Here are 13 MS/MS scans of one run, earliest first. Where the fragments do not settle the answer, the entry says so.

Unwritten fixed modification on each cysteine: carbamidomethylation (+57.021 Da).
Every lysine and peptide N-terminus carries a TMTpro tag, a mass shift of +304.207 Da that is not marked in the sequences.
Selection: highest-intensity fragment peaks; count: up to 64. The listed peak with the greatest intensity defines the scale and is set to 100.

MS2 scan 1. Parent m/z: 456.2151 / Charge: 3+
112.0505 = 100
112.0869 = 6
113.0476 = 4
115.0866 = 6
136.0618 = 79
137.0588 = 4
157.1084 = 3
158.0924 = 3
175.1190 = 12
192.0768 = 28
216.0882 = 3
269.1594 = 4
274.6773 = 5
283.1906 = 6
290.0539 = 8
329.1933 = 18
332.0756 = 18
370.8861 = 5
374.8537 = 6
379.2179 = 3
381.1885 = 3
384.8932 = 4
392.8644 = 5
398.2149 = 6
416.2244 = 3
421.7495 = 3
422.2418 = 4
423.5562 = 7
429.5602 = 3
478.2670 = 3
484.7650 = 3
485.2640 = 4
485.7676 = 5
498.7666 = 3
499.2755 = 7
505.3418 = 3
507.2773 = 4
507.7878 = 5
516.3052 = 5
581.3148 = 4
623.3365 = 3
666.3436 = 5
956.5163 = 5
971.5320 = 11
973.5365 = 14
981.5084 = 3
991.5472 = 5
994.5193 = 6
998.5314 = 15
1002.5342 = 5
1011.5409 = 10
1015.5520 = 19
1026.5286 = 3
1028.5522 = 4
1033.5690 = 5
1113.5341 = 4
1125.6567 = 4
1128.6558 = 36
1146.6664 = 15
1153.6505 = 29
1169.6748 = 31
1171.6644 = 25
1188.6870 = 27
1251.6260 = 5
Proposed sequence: SRS[Phospho]RS[Phospho]PGR (long shot) / S[Phospho]RSRS[Phospho]PGR (long shot) / S[Phospho]RS[Phospho]RSPGR (long shot)
Fragment ions under the best match: 112.0869 Imm-R-NH3, 157.1084 y1-H2O, 158.0924 y1-NH3, 175.1190 y1, 274.6773 b2++, 329.1933 y3, 398.2149 y4-H3PO4, 423.5562 precursor-H3PO4+++

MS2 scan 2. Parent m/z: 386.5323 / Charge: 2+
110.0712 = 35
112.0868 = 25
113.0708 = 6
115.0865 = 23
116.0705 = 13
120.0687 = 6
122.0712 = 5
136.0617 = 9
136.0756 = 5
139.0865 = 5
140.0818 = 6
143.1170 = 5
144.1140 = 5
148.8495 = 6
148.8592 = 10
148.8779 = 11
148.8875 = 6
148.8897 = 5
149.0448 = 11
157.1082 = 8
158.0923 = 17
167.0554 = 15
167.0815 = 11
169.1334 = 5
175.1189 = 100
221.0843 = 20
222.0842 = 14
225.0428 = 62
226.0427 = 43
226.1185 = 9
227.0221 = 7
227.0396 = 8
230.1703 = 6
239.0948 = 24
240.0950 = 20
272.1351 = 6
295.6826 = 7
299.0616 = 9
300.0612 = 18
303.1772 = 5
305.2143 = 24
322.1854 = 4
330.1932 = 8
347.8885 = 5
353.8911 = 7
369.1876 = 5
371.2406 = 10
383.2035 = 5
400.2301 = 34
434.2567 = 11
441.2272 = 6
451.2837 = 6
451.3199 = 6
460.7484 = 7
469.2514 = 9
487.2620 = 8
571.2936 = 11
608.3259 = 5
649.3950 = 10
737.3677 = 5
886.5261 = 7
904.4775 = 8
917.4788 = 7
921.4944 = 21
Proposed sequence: none found

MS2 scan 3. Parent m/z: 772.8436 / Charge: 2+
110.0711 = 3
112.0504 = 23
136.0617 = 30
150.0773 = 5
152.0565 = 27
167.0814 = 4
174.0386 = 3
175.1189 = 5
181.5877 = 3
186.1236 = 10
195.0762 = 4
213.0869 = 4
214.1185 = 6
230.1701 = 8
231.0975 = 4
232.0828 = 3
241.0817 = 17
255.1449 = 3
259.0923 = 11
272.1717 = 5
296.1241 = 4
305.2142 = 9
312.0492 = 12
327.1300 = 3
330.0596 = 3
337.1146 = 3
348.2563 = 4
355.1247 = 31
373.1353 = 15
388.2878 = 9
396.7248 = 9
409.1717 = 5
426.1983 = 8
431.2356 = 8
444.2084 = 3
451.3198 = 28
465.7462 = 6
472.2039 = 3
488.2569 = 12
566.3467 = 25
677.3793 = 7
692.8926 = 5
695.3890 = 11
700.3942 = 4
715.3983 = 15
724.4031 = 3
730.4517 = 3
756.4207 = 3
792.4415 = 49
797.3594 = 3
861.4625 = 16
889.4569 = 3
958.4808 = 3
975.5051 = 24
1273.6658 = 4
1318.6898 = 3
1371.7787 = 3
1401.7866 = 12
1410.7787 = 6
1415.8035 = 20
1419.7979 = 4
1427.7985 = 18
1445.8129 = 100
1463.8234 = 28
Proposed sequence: unidentified

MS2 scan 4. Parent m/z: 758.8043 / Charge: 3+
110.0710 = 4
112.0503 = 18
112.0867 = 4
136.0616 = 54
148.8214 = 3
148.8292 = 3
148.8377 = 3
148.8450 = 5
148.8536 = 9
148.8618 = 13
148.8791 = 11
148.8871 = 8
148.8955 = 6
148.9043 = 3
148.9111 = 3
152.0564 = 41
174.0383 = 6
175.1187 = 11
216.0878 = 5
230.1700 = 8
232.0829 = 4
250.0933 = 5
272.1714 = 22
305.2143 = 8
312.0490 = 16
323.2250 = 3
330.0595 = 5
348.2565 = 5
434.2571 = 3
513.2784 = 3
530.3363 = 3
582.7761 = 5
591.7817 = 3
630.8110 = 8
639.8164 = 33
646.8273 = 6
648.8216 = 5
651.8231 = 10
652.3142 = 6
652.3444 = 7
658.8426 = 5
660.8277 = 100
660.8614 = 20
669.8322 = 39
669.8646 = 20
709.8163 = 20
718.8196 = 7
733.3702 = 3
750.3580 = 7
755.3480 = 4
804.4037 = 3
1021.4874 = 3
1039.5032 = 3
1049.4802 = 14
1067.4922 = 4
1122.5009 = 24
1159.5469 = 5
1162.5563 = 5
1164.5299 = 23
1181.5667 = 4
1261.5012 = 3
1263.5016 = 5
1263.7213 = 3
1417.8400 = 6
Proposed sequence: no confident match

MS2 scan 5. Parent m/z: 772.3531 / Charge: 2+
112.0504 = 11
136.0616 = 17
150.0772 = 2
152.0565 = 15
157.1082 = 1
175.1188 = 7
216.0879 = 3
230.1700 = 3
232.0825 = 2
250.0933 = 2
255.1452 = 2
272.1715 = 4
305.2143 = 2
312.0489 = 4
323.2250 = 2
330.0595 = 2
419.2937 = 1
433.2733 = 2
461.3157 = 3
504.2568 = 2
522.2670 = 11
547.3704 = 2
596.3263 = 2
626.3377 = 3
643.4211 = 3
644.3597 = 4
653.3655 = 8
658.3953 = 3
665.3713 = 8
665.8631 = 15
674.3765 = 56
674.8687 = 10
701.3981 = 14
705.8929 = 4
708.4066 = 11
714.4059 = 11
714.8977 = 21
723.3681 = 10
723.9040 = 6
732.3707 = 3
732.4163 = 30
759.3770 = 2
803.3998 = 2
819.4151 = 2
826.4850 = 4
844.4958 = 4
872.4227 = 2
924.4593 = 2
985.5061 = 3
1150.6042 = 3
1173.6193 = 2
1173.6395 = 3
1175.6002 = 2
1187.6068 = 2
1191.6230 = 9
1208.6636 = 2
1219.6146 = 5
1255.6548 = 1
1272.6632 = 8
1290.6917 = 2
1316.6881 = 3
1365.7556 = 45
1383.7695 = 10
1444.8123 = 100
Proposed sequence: QRS[Phospho]VS[Phospho]PYSR (toss-up) / QRS[Phospho]VSPYS[Phospho]R (long shot) / QRSVS[Phospho]PYS[Phospho]R (long shot)
Fragment ions under the best match: 157.1082 y1-H2O, 175.1188 y1, 305.2143 cleaved tag, 433.2733 b1, 504.2568 y4-H2O, 522.2670 y4, 658.3953 b3-H3PO4, 723.3681 precursor-H3PO4++, 924.4593 b5-H3PO4

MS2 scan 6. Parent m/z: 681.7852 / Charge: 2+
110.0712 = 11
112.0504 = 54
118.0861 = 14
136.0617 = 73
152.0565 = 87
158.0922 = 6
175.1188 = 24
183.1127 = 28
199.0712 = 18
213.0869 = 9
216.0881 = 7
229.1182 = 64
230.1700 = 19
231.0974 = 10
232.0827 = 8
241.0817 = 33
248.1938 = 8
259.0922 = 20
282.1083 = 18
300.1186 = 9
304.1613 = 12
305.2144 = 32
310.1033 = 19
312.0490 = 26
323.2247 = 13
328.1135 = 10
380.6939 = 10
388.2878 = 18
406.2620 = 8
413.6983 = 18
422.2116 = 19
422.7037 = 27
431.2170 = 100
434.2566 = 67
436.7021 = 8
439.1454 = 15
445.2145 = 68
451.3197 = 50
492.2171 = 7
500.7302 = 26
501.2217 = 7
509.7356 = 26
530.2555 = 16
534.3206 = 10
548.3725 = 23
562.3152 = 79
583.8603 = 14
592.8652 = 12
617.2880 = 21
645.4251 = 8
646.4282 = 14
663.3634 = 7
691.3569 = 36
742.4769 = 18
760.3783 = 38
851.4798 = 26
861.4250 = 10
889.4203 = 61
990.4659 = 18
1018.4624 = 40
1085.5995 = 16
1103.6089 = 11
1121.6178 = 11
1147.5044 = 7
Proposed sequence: EQES[Phospho]EEEV (near certain)
Backbone bonds with an ion: 4 of 7 | Source protein: Transmembrane protein 45A (Tmem45a, Q60774) | Residues whose order the peaks leave open: S4-E7
Fragment ions: 118.0861 y1, 229.1182 y2-H2O, 305.2144 cleaved tag, 406.2620 a1, 434.2566 b1, 534.3206 a2, 562.3152 b2, 663.3634 a3, 691.3569 b3, 760.3783 b4-H3PO4, 889.4203 b5-H3PO4, 1018.4624 b6-H3PO4, 1147.5044 b7-H3PO4

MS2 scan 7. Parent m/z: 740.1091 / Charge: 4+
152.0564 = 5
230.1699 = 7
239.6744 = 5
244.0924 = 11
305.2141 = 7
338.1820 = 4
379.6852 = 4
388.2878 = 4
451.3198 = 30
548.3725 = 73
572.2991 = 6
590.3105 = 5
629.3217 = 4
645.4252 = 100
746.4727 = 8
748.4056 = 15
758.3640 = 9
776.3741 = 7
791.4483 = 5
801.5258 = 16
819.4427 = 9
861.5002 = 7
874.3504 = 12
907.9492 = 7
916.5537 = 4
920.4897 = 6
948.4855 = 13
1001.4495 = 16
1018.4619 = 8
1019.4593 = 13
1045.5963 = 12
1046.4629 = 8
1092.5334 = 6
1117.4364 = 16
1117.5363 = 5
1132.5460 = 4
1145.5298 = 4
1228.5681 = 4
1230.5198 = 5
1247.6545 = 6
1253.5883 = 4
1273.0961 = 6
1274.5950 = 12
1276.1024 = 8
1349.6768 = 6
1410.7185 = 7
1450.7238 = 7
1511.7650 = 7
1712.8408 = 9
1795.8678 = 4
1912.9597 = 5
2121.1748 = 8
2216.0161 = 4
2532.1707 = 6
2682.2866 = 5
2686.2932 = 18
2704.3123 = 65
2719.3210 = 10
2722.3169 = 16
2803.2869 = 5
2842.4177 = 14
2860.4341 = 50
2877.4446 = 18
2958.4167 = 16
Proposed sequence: none found

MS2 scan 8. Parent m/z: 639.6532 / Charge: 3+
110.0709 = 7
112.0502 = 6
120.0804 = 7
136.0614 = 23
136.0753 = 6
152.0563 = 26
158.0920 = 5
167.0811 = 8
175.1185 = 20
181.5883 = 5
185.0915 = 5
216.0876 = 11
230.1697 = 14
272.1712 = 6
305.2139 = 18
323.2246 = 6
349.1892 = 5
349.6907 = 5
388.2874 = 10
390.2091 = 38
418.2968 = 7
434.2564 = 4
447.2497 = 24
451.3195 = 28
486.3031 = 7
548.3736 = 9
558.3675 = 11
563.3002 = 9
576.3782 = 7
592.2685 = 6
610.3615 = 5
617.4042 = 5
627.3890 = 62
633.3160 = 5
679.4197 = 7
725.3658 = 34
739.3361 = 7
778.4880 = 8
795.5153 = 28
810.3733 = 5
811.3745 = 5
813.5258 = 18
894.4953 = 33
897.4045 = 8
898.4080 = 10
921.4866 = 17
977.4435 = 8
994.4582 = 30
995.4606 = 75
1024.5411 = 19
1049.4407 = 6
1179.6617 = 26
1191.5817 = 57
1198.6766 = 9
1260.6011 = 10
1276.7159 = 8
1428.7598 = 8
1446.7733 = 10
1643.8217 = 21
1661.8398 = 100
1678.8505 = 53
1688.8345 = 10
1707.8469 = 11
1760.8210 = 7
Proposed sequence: no confident match

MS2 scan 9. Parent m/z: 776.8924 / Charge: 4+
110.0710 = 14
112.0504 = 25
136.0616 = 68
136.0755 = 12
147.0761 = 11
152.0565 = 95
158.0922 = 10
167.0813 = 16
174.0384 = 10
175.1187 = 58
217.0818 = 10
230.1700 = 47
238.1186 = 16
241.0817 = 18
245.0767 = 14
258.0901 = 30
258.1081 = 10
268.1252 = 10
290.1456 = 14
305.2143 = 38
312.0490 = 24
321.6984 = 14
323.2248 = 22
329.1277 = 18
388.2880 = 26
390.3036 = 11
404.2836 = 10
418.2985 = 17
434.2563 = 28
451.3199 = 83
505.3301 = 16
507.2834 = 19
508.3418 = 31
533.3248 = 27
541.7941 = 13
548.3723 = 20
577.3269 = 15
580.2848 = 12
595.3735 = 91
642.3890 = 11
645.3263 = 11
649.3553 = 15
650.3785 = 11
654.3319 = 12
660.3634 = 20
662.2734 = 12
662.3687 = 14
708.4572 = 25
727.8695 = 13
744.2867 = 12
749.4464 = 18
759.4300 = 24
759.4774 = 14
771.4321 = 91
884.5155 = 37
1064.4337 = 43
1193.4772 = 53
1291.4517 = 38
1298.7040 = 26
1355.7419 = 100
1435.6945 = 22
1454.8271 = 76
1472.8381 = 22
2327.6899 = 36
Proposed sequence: no confident match

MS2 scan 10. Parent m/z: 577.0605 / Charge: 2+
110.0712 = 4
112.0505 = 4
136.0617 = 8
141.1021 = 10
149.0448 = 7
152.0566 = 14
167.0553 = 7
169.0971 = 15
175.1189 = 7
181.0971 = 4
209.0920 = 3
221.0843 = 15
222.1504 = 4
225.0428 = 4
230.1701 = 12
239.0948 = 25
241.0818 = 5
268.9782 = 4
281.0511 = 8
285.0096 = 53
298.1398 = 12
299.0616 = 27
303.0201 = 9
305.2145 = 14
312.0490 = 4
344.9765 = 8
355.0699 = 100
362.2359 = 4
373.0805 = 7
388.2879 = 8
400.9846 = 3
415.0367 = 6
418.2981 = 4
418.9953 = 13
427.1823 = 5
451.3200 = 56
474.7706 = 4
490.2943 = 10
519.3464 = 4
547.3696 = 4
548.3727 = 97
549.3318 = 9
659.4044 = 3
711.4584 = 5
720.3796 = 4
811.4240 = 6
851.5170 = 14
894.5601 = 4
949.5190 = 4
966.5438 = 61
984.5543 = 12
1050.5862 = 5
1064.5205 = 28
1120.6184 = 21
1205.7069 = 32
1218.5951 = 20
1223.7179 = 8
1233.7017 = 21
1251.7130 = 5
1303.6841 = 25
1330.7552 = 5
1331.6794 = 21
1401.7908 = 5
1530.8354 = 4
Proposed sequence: unknown

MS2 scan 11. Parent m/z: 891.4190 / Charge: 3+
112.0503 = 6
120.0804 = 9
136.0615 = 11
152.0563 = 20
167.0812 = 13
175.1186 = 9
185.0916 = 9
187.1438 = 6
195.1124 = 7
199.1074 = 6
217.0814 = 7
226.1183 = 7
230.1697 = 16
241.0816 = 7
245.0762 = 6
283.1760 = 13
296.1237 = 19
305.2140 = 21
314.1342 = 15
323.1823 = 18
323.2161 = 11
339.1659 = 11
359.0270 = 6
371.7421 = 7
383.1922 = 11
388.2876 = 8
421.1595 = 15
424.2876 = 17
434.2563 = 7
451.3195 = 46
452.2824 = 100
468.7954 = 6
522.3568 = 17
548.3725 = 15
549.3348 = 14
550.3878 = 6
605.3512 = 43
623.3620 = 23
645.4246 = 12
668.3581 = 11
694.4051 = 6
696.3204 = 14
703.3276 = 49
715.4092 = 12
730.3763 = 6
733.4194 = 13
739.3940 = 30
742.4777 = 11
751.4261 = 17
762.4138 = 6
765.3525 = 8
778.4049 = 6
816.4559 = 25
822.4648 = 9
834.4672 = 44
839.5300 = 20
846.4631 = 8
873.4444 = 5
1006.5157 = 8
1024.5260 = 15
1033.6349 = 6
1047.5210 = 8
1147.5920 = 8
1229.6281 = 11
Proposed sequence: no peptide assigned

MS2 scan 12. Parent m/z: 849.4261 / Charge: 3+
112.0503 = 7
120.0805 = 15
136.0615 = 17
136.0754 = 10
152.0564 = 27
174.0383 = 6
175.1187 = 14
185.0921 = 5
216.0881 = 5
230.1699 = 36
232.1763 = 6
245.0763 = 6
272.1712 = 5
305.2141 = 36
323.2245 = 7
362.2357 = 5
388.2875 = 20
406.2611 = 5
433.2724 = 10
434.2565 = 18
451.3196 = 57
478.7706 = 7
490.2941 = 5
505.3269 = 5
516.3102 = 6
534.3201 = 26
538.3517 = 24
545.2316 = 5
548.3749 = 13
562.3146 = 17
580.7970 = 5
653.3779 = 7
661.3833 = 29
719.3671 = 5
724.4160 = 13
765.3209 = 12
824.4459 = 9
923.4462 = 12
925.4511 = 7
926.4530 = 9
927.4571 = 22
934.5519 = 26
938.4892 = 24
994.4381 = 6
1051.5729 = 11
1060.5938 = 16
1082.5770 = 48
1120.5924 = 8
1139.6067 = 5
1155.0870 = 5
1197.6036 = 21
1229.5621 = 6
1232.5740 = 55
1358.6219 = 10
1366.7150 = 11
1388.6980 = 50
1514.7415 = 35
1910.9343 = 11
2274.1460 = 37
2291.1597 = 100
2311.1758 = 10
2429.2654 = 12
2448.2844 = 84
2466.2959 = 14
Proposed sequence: GEGIS[Phospho]PLREEAAGAEDEK (long shot)
Fragment ions: 305.2141 cleaved tag, 362.2357 b1, 451.3196 y1, 661.3833 b4, 824.4459 y4, 925.4511 b6, 926.4530 b15++

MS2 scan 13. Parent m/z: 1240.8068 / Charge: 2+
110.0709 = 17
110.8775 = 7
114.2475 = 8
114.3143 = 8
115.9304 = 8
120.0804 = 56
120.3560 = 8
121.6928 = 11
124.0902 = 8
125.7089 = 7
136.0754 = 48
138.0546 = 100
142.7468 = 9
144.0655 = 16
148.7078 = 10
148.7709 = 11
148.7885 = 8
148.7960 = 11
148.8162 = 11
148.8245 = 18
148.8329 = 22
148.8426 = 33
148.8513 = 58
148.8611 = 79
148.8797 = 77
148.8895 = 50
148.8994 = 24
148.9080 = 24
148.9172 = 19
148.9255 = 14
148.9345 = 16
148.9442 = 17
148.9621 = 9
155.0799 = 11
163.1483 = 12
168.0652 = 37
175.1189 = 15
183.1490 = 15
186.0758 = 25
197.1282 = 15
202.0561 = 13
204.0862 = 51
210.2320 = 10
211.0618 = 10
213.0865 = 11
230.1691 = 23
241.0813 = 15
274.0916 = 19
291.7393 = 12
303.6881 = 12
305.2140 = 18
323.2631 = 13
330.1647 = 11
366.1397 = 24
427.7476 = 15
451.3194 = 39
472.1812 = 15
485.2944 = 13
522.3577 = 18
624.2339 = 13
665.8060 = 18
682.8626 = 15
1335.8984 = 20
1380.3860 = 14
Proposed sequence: no peptide assigned

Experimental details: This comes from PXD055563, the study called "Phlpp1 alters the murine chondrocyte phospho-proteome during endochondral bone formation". Sample: Mus musculus. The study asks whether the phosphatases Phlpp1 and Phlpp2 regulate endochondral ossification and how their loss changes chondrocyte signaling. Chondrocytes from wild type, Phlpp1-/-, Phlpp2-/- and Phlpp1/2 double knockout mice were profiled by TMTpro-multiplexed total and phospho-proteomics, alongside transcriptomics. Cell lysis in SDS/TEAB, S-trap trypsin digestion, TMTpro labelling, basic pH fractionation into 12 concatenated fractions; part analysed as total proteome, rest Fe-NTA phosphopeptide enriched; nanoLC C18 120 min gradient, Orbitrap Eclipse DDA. Protease for the digest: trypsin.